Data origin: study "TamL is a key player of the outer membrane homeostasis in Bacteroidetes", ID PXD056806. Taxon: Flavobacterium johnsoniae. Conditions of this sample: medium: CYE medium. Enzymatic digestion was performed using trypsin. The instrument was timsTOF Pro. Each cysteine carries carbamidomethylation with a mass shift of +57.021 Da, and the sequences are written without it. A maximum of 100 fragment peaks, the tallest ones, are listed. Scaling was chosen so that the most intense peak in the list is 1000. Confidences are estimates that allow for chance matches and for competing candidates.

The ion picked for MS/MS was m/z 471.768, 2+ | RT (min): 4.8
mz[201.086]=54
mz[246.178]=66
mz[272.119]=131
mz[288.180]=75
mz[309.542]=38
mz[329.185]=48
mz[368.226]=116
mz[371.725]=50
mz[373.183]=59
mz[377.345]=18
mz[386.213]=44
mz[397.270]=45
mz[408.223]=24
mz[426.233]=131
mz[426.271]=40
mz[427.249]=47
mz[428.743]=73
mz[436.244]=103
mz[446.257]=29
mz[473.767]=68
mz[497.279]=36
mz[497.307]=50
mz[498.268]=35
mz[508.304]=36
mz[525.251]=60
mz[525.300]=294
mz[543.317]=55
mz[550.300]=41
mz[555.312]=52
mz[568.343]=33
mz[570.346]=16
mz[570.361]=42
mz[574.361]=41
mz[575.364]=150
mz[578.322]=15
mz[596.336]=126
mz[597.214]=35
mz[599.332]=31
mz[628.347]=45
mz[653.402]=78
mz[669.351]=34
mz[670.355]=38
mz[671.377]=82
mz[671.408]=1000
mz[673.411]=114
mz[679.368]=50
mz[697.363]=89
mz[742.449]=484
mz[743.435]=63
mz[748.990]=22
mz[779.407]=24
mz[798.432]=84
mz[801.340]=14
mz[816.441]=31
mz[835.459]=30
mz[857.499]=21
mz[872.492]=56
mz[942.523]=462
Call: AEAPKAEVK
Est. probability: 80%
Other contenders: nothing close
Neutral mass: 941.521 Da
Peak identities: {"y2": 246.178, "y4": 446.257, "y5": 574.361, "y6": 671.408, "y7": 742.449, "y7^2+": 371.725, "y8^2+": 436.244, "b2": 201.086, "b3": 272.119, "b5": 497.279, "b7": 697.363, "y6-H2O": 653.402, "y8-H2O^2+": 427.249, "b6-H2O": 550.300, "b8-NH3": 779.407, "a7": 669.351, "precursor": 942.523, "internal APKA": 368.226, "internal EAPK": 426.233, "internal PKAEV": 525.300}